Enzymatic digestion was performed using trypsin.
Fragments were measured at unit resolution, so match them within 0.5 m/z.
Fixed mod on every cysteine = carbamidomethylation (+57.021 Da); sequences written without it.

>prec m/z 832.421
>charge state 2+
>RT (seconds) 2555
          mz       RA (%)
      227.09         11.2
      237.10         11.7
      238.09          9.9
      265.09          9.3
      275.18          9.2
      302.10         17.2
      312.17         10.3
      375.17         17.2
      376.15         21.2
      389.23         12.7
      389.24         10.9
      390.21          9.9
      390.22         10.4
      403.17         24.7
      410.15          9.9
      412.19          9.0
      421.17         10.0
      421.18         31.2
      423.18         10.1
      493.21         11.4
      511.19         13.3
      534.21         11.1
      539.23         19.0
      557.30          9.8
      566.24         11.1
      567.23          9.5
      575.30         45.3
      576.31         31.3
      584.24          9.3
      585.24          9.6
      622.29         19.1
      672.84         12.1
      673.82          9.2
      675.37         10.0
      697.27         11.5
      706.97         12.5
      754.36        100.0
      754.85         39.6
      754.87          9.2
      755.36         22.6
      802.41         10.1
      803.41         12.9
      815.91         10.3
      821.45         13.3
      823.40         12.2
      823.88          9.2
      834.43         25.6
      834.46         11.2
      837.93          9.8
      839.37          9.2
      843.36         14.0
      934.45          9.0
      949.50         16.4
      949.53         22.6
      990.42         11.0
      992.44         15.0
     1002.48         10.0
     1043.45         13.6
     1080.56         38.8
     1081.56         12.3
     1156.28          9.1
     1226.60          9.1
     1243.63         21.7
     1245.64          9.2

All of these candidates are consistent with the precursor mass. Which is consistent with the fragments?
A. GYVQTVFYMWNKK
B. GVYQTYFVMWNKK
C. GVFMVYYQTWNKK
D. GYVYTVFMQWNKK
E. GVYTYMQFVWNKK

Choice E, GVYTYMQFVWNKK.

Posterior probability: 0.99
Annotated peaks: y2 at 275.18, b3-H2O at 302.10, y3 at 389.23, b4-H2O at 403.17, b4 at 421.18, y4-H2O at 557.30, b5-H2O at 566.24, y4 at 575.30, b5 at 584.24, y9++ at 622.29, y10++ at 672.84, b6-H2O at 697.27, y11++ at 754.36, y6 at 821.45, prec-H2O++ at 823.40, b7 at 843.36, y7 at 949.53, b8 at 990.42, y8 at 1080.56, y8 isotope at 1081.56, y9-NH3 at 1226.60, y9 at 1243.63